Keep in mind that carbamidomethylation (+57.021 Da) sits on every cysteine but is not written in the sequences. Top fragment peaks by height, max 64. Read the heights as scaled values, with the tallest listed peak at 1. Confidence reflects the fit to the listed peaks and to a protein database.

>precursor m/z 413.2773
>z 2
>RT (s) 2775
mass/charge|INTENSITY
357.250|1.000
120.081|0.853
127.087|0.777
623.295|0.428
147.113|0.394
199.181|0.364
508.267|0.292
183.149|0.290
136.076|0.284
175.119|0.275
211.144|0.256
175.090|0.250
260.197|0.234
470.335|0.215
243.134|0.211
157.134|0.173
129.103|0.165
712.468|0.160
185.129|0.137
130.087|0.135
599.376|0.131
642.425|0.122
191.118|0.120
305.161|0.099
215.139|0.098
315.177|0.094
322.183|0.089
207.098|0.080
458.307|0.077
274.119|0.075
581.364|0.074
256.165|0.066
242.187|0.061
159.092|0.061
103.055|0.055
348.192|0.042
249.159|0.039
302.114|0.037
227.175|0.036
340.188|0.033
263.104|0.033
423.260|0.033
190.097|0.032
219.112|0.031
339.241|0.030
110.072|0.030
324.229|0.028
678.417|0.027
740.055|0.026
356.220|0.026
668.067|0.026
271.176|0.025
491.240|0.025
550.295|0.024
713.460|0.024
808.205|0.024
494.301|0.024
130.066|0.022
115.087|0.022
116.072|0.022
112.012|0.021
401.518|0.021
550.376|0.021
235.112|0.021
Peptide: ILELPLK
P(correct): 50%
Runners-up: IIELPIK [50%]
Precursor neutral mass: 824.540 Da
Ion assignments under the best match: 129.103 y1-H2O, 130.087 y1-NH3, 147.113 y1, 199.181 a2, 227.175 b2, 242.187 y2-H2O, 260.197 y2, 324.229 int LPL, 339.241 y3-H2O, 340.188 int ELP, 356.220 b3, 357.250 y3, 470.335 y4, 581.364 y5-H2O, 599.376 y5, 712.468 y6

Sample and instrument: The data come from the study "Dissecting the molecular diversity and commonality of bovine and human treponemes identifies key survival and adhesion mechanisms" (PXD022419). Enzymatic digestion was performed using trypsin. MS/MS acquired on Q Exactive.